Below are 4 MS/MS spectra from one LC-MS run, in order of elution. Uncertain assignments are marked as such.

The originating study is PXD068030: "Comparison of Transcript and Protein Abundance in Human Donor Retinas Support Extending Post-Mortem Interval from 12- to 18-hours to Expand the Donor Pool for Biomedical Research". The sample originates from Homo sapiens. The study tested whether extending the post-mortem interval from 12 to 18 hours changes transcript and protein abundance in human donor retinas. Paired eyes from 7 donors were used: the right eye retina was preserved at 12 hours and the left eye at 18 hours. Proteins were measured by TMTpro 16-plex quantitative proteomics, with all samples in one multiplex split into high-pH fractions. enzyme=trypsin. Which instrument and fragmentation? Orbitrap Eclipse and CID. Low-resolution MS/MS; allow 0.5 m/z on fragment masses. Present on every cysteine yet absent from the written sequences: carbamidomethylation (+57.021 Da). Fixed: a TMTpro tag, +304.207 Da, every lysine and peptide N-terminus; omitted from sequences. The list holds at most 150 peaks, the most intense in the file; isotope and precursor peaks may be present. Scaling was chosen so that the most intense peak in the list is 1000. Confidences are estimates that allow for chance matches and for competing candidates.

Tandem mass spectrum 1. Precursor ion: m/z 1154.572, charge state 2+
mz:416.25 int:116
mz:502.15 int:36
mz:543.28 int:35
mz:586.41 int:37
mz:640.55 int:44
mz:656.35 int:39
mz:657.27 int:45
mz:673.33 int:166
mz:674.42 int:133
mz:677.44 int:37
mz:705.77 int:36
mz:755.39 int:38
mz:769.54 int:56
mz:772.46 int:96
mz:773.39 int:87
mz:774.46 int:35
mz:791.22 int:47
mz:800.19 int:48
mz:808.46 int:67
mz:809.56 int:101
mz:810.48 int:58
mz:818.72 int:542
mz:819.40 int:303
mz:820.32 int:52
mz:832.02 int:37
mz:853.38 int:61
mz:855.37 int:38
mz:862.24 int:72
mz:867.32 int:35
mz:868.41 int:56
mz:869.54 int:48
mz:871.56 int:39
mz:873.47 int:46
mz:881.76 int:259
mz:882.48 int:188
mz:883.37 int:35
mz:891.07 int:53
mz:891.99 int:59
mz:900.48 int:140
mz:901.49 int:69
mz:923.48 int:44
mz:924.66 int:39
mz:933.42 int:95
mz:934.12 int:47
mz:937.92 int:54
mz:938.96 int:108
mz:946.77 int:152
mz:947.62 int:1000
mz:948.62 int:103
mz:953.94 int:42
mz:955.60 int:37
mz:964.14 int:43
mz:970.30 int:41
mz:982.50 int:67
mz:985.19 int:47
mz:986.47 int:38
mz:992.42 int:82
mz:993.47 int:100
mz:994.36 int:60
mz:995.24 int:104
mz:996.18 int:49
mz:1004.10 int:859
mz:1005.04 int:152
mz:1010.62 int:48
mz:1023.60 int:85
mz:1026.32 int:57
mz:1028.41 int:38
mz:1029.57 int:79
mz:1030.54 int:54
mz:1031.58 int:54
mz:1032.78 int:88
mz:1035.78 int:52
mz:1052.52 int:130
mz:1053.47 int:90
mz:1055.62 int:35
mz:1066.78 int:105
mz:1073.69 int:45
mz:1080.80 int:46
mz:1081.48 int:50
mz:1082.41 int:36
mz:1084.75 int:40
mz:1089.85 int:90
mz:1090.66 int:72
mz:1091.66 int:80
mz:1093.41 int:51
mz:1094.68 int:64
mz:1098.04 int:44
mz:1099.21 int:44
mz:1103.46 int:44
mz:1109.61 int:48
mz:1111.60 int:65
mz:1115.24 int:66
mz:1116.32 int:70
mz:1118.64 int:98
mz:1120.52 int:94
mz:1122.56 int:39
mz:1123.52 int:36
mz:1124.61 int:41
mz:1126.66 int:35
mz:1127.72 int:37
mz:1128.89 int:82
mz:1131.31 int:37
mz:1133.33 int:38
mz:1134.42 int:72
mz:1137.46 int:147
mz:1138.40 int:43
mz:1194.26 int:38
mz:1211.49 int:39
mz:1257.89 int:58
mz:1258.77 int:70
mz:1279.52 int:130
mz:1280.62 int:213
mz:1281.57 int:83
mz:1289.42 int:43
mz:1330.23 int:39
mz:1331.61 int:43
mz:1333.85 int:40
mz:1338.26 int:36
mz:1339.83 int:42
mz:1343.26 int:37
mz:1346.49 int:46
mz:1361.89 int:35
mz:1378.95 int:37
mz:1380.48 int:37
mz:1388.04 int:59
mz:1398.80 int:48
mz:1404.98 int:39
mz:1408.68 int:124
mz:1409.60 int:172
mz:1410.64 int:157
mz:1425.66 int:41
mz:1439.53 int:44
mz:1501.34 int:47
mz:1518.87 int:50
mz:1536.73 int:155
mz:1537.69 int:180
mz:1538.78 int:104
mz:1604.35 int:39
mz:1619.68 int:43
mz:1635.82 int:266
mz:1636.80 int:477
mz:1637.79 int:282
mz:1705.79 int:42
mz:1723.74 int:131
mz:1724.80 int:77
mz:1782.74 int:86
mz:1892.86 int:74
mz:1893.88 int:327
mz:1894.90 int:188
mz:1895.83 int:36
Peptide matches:
  ENEMDENLEQVSGIIGNL | 0.90
Mods: only the fixed ones
Monoisotopic mass: 2307.1225 Da
Explained intensity: 18%
Precursor neutral mass: 2307.129 Da
Explained peaks:
- 416.25: y4
- 586.41: y6
- 656.35: y7-NH3
- 673.33: y7
- 677.44: b3
- 755.39: y8-NH3
- 772.46: y8
- 808.46: b4
- 882.48: y9-H2O
- 883.37: y9-H2O iso1
- 900.48: y9
- 901.49: y9 iso1
- 923.48: b5
- 1029.57: y10
- 1030.54: y10 iso1
- 1052.52: b6
- 1053.47: b6 iso1
- 1124.61: y11-H2O
- 1279.52: b8
- 1408.68: b9
- 1536.73: b10
- 1537.69: b10 iso1
- 1635.82: b11
- 1705.79: b12-NH3
- 1892.86: b14

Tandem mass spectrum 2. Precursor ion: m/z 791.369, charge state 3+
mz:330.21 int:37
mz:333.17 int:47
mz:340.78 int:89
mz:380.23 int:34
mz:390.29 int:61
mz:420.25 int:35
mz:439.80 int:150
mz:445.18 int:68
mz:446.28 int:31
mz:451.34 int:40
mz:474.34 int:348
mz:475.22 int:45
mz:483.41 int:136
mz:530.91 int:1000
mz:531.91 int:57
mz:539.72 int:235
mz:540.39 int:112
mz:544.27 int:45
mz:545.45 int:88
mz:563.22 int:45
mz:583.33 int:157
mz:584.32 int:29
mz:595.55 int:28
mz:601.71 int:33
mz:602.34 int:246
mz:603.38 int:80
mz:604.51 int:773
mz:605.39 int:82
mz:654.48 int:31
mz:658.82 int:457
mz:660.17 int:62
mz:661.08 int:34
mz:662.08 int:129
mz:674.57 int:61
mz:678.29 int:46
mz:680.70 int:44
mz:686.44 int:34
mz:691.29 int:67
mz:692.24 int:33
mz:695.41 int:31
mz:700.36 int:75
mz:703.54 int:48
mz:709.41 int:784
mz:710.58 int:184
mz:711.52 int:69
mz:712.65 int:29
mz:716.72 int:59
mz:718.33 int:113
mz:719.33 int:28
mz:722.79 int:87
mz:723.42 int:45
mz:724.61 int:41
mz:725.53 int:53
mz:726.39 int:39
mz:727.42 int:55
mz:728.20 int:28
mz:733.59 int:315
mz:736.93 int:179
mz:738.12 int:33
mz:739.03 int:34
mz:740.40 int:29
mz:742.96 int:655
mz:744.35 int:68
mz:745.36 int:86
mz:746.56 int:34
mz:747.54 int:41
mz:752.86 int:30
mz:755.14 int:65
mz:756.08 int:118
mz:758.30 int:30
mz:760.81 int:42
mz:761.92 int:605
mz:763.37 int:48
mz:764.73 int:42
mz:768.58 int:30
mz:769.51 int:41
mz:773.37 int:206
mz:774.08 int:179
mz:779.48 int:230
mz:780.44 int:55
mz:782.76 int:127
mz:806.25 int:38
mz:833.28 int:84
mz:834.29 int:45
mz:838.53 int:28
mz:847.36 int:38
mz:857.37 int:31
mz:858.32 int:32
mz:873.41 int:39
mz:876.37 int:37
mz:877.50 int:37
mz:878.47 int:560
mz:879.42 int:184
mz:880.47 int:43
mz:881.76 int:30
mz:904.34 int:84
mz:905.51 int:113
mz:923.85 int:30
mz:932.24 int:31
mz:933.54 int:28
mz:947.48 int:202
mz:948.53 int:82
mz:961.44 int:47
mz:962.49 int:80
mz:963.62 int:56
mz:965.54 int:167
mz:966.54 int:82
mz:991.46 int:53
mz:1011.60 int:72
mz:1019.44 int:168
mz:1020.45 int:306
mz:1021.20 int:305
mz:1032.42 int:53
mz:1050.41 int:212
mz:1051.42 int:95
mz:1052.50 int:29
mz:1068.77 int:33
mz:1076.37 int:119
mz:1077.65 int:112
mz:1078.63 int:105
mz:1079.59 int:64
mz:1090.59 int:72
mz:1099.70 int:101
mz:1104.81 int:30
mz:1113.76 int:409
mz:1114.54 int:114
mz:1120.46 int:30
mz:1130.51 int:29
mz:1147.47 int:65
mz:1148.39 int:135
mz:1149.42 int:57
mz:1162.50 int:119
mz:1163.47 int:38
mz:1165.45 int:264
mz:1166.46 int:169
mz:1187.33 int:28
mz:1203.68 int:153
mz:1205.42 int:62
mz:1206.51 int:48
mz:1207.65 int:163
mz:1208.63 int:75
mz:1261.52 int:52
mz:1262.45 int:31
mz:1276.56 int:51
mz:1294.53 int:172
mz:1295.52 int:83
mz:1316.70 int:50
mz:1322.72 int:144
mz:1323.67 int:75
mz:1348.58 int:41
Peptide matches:
  DYPVVSIEDPFDQDDWGA | 0.99
Mods: only the fixed ones
Monoisotopic mass: 2371.0817 Da
Explained intensity: 32%
Precursor neutral mass: 2371.085 Da
Explained peaks:
- 333.17: y3
- 420.25: b1
- 563.22: y5
- 583.33: b2
- 584.32: b2 iso1
- 604.51: b8^2
- 662.08: b9^2
- 691.29: y6
- 692.24: y6 iso1
- 779.48: b4
- 780.44: b4 iso1
- 806.25: y7
- 878.47: b5
- 879.42: b5 iso1
- 905.51: b13^2
- 947.48: b6-H2O
- 948.53: b6-H2O iso1
- 965.54: b6
- 966.54: b6 iso1
- 1020.45: b15^2
- 1050.41: y9
- 1051.42: y9 iso1
- 1113.76: b16^2
- 1148.39: y10-NH3
- 1149.42: y10-NH3 iso1
- 1165.45: y10
- 1166.46: y10 iso1
- 1207.65: b8
- 1208.63: b8 iso1
- 1294.53: y11
- 1295.52: y11 iso1
- 1322.72: b9
- 1323.67: b9 iso1

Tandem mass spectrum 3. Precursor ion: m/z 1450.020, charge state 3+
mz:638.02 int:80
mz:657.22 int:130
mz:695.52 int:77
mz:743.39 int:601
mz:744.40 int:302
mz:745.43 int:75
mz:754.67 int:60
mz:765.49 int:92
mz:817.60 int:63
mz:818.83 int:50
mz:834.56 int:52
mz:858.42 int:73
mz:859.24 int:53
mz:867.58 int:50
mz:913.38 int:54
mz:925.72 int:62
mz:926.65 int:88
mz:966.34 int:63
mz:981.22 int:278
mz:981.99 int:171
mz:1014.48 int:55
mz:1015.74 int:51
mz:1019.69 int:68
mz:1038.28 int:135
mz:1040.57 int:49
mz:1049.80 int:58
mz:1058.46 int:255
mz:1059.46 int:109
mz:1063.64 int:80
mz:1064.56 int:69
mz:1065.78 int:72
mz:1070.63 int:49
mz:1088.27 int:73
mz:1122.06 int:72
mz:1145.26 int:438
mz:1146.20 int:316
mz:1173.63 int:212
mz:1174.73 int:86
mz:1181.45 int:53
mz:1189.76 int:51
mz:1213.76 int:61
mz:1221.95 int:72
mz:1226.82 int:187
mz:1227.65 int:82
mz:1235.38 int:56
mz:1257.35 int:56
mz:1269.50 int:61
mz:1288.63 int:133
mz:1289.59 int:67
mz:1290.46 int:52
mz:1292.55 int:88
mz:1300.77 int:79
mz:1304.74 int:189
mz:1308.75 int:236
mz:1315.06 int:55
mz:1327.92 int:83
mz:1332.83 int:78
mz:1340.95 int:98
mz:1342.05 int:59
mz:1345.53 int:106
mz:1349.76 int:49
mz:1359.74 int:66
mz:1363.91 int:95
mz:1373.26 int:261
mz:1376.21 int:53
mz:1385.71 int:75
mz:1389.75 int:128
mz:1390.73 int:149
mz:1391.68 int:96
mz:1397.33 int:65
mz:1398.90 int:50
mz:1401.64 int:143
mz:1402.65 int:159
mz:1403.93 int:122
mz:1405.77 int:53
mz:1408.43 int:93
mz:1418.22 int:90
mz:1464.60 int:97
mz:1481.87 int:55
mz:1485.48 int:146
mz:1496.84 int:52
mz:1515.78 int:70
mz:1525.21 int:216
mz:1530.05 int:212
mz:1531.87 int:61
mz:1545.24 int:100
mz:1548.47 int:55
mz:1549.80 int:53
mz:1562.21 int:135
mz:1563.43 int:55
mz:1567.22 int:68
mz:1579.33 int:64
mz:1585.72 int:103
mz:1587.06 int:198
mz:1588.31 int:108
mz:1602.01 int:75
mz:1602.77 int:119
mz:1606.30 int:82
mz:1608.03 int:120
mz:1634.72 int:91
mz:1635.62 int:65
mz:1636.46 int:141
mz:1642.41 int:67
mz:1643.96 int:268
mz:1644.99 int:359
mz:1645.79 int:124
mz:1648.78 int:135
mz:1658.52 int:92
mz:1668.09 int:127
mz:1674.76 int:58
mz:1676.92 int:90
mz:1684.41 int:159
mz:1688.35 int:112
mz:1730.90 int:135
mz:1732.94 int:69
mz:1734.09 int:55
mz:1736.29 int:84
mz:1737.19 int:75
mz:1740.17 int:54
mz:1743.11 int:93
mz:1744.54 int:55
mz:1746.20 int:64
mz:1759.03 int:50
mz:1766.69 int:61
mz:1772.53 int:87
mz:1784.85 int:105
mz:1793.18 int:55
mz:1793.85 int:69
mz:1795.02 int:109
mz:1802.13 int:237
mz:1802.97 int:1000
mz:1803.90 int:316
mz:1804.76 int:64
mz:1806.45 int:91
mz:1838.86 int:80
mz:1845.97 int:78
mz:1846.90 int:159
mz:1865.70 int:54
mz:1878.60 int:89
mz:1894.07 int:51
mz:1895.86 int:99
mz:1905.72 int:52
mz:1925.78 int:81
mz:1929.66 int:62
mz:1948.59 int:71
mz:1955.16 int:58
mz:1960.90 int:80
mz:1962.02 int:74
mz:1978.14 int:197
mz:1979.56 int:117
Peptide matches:
  AYLLCHPDDEDVLDNVDYYESLLDDSIDPASIEAR with an M+3 precursor | 0.50
  AYLLCHPDDEDVLDN(+0.98)VDYYESLLDDSIDPASIEAR with an M+2 precursor | 0.45
Precursor neutral mass: 4347.038 Da (M+3 peak)
Explained peaks (top candidate):
- 638.02: b8^2
- 743.39: y7
- 744.40: y7 iso1
- 765.49: b4
- 858.42: y8
- 981.22: b14^2
- 1038.28: b15^2
- 1040.57: y10-H2O
- 1058.46: y10
- 1059.46: y10 iso1
- 1145.26: b17^2
- 1173.63: y11
- 1174.73: y11 iso1
- 1226.82: b18^2
- 1288.63: y12
- 1289.59: y12 iso1
- 1389.75: b9
- 1401.64: y13
- 1496.84: y14-H2O
- 1587.06: b24^2
- 1642.41: y29^2
- 1730.90: y16
- 1732.94: b12
- 1734.09: b12 iso1
- 1744.54: b27^2
- 1802.13: b28^2
- 1845.97: b13
- 1960.90: b14
- 1962.02: b14 iso1

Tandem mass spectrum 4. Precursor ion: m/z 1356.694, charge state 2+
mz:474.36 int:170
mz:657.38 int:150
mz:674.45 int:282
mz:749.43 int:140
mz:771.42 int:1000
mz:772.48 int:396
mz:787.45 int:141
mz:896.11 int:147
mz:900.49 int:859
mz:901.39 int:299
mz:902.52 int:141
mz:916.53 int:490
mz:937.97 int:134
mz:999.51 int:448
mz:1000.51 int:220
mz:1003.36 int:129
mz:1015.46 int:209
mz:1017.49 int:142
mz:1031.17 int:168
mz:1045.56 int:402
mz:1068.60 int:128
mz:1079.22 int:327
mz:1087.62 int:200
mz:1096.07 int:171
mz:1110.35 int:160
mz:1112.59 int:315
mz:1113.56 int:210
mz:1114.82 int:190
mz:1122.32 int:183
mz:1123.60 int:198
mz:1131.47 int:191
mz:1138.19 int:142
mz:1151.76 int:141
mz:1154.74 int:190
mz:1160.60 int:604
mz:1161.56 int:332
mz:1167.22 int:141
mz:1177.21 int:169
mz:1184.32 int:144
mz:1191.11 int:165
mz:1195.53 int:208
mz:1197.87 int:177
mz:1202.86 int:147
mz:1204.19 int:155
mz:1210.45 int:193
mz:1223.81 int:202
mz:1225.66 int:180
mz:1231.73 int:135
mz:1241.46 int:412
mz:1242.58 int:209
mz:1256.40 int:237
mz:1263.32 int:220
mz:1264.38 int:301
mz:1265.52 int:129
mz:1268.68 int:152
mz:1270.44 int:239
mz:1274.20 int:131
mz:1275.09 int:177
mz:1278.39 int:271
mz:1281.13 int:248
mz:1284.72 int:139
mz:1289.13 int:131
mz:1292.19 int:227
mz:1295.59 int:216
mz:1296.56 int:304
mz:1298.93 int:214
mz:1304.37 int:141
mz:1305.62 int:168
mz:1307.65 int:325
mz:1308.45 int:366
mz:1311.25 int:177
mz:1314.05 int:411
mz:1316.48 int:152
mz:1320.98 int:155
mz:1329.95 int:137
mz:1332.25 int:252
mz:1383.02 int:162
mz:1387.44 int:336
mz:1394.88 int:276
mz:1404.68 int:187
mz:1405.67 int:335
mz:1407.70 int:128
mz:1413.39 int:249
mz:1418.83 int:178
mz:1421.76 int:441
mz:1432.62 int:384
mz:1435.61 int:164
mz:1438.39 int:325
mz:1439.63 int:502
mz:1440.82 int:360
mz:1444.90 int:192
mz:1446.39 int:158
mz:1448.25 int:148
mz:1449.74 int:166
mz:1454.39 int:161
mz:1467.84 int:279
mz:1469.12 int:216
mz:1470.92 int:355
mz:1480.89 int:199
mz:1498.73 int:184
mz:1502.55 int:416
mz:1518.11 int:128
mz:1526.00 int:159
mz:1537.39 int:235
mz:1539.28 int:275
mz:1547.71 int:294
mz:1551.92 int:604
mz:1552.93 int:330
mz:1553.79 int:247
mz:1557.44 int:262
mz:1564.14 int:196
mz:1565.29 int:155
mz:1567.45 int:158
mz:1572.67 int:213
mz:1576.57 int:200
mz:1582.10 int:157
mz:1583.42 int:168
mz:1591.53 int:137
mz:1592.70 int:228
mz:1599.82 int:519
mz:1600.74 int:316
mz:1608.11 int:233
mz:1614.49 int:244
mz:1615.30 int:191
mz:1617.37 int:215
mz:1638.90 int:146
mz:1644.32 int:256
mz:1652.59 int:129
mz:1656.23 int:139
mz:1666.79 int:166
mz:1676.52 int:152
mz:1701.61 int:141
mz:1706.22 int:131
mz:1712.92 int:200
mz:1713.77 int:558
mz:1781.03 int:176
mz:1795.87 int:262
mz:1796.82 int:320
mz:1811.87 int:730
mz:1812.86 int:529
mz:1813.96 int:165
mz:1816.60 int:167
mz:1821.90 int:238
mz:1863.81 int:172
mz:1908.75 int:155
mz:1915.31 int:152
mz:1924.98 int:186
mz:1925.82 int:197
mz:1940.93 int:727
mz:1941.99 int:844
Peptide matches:
  LQQLEEDFYELVEPAEVAER with an M+1 precursor | 0.99
Mods: only the fixed ones
Monoisotopic mass: 2710.3662 Da
Explained intensity: 36%
Precursor neutral mass: 2711.373 Da (M+1 peak)
Explained peaks:
- 474.36: y4
- 657.38: b3-NH3
- 674.45: b3
- 771.42: y7
- 772.48: y7 iso1
- 787.45: b4
- 900.49: y8
- 901.39: y8 iso1
- 916.53: b5
- 999.51: y9
- 1000.51: y9 iso1
- 1045.56: b6
- 1112.59: y10
- 1113.56: y10 iso1
- 1160.60: b7
- 1161.56: b7 iso1
- 1241.46: y11
- 1242.58: y11 iso1
- 1307.65: b8
- 1404.68: y12
- 1551.92: y13
- 1552.93: y13 iso1
- 1599.82: b10
- 1600.74: b10 iso1
- 1666.79: y14
- 1712.92: b11
- 1795.87: y15
- 1796.82: y15 iso1
- 1811.87: b12
- 1812.86: b12 iso1
- 1924.98: y16
- 1925.82: y16 iso1
- 1940.93: b13
- 1941.99: b13 iso1